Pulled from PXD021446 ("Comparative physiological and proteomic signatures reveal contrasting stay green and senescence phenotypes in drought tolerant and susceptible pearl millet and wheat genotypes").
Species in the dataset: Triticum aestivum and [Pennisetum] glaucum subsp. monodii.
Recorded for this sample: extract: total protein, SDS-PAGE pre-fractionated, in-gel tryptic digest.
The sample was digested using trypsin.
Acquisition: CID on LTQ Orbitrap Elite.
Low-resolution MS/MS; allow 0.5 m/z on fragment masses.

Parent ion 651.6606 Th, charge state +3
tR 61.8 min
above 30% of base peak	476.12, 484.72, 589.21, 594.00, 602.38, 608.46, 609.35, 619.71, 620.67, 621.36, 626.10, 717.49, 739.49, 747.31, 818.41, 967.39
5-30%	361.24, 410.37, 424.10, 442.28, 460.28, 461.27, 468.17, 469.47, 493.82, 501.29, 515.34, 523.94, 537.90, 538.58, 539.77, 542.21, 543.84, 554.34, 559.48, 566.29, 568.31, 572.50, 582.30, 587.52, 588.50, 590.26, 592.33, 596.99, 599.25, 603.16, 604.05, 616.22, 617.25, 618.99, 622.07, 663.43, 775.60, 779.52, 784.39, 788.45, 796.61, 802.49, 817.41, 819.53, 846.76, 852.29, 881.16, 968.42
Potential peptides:
#1 ATEHVDVTNPATQEVVSR (0.85)
Error: +0.0 ppm
Share of listed intensity explained: 22%
Cleavages seen: 6 of 17
Measured neutral mass: 1951.960 Da
Fragment annotation:
  361.24 y3
  442.28 y4-H2O
  460.28 y4
  493.82 y9++
  568.31 b11++
  589.21 y5
  590.26 y5 M+1
  618.99 b12++
  717.49 y6
  747.31 b14++
  818.41 y7
  819.53 y7 M+1
  967.39 b9